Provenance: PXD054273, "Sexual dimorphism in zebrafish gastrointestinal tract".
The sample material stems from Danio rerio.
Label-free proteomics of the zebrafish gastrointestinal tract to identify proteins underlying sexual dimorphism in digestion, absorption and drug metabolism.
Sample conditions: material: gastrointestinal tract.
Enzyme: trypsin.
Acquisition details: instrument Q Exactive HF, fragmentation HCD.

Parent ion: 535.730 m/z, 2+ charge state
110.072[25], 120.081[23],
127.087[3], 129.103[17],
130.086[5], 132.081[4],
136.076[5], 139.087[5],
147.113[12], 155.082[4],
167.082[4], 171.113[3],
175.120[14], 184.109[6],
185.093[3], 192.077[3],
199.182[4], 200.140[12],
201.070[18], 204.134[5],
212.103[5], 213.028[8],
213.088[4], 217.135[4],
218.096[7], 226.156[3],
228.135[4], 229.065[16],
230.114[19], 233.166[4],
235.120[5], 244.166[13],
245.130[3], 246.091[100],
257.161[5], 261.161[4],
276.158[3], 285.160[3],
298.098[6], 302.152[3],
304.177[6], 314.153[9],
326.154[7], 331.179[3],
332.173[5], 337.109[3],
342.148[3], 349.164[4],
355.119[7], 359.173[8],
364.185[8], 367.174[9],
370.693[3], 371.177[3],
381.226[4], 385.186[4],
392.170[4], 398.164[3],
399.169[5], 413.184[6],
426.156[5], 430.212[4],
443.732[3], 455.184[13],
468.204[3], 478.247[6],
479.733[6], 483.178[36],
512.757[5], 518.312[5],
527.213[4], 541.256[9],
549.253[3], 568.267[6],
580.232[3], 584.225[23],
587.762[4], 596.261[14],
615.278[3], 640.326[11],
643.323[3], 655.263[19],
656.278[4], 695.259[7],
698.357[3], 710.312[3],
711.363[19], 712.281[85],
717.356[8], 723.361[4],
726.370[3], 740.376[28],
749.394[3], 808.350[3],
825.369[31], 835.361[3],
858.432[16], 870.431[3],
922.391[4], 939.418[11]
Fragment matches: 230.114 [y2+] | 367.174 [y3+] | 527.213 [y4+] | 584.225 [y5+] | 655.263 [y6+] | 712.281 [y7+] | 825.369 [y8+] | 413.184 [y8++] | 939.418 [y9+] | 246.091 [b2+] | 359.173 [b3+] | 212.103 [y2-H2O+] | 213.088 [y2-NH3+] | 349.164 [y3-H2O+] | 695.259 [y7-NH3+] | 808.350 [y8-NH3+] | 922.391 [y9-NH3+] | 229.065 [b2-NH3+] | 342.148 [b3-NH3+] | 399.169 [b4-NH3+] | 218.096 [a2+] | 331.179 [a3+] | 171.113 [IG internal] | 200.140 [NI-CO internal] | 228.135 [NI internal] | 235.120 [HP internal] | 298.098 [C(cam)H internal] | 355.119 [GC(cam)H internal] | 426.156 [AGC(cam)H internal] | 110.072 [immonium H]
ID: MNIGAGC(cam)HPN
Confidence in the match: 0.99
Chemical formula: C42H67N15O14S2
Calculated monoisotopic mass: 1069.4433 Da
Matched intensity: 48%
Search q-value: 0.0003
Species: Danio rerio
Measured neutral mass: 1069.445 Da
Cleavage: one end was not made by the enzyme